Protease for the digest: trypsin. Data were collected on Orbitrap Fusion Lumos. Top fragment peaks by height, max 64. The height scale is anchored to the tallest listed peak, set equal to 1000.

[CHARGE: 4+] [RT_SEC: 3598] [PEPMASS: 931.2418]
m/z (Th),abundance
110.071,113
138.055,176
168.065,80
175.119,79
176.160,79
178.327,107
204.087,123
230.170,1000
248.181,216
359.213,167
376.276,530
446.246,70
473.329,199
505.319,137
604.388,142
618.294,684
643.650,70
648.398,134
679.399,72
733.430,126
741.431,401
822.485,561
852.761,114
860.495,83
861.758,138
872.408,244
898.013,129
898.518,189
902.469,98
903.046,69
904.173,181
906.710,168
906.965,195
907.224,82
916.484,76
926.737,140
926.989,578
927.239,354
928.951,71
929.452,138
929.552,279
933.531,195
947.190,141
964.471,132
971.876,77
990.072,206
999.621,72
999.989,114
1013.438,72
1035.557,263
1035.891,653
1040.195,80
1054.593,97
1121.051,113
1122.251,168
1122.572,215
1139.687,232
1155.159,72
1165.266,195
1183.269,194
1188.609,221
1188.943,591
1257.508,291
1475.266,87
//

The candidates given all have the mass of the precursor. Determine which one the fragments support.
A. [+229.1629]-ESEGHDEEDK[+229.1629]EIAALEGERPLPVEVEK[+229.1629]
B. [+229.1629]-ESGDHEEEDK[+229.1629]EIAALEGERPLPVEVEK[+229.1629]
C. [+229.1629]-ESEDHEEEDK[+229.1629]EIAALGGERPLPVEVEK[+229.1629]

B
Matched b and y ions stand at 24 for A, 26 for B and 15 for C.

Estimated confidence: 99%
Identified fragments:
376.276	y1
505.319	y2
604.388	y3
733.430	y4
929.552	y6
1139.687	y8
648.398	y9^2+
741.431	y11^2+
898.013	y14^2+
933.531	y15^2+
990.072	y16^2+
1054.593	y17^2+
822.485	y18^3+
1035.557	y23^3+
359.213	b1
446.246	b2
618.294	b4
1013.438	b7
1257.508	b9
872.408	b11^2+
928.951	b12^2+
964.471	b13^2+
999.989	b14^2+
1121.051	b16^2+
861.758	b19^3+
1040.195	b24^3+
926.737	precursor-18^4+
926.989	precursor-17^4+
110.071	imm H
230.170	whole tag
898.518	y14^2+ M+1
927.239	precursor-17^4+ M+1
929.452	b12^2+ M+1
1035.891	y23^3+ M+1